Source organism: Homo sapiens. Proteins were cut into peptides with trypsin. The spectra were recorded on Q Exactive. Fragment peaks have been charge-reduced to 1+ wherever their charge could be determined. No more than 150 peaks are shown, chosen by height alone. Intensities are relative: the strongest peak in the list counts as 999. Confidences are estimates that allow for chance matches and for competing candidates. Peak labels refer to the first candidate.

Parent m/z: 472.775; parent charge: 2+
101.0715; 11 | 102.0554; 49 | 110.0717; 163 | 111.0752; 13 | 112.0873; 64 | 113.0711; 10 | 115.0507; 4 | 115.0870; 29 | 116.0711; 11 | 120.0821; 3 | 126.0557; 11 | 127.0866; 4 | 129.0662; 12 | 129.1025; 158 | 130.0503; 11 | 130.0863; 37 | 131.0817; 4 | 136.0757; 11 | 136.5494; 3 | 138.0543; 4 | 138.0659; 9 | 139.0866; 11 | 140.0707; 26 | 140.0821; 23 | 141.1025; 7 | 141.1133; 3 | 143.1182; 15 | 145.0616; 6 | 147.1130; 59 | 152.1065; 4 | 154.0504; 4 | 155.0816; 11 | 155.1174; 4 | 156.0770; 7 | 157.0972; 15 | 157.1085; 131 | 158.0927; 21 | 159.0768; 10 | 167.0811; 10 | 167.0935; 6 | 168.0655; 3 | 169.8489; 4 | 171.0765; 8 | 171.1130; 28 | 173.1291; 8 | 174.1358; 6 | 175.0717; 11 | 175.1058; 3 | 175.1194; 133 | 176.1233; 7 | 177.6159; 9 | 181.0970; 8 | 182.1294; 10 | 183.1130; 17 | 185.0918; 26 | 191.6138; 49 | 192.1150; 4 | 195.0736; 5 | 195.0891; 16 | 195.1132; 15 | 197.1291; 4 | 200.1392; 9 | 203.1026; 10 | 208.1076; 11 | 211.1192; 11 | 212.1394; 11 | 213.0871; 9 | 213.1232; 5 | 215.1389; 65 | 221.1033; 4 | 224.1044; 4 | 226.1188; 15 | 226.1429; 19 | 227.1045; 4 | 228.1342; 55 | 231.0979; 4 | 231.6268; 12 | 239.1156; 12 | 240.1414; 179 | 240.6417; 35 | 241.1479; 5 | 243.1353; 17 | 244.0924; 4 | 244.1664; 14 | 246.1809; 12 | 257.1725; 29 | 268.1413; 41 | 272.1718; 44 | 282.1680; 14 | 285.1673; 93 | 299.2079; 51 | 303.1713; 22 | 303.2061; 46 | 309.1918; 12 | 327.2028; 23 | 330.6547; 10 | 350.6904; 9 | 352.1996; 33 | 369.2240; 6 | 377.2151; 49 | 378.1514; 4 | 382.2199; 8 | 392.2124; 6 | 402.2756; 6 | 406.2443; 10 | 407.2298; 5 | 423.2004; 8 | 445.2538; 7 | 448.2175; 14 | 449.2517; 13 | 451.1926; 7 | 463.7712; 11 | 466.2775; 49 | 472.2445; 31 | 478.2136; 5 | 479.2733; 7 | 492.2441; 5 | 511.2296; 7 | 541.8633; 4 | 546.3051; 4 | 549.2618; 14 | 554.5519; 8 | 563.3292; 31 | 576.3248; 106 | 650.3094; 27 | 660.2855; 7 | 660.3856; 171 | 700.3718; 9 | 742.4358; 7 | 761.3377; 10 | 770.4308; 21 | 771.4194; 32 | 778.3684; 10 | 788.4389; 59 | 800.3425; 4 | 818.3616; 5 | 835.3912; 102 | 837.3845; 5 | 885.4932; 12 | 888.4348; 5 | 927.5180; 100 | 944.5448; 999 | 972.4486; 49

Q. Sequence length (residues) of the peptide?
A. The peptide is 8 residues long.

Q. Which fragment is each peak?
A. 175.1194 -> y1; 272.1718 -> y2; 369.2240 -> y3; 466.2775 -> y4; 563.3292 -> y5; 282.1680 -> y5^2; 660.3856 -> y6; 788.4389 -> y7; 285.1673 -> b2; 382.2199 -> b3; 479.2733 -> b4; 240.1414 -> b4^2; 576.3248 -> b5; 770.4308 -> b7; 157.1085 -> y1-H2O; 158.0927 -> y1-NH3; 352.1996 -> y3-NH3; 449.2517 -> y4-NH3; 546.3051 -> y5-NH3; 771.4194 -> y7-NH3; 268.1413 -> b2-NH3; 231.6268 -> b4-NH3^2; 257.1725 -> a2; 742.4358 -> a7; 463.7712 -> parent-H2O^2; 944.5448 -> parent; 101.0715 -> Imm-Q; 112.0873 -> Imm-R-NH3; 176.1233 -> y1+i; 240.6417 -> b4^2+i

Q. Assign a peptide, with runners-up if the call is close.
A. {"RQPPPPPR": "firm, 99%"}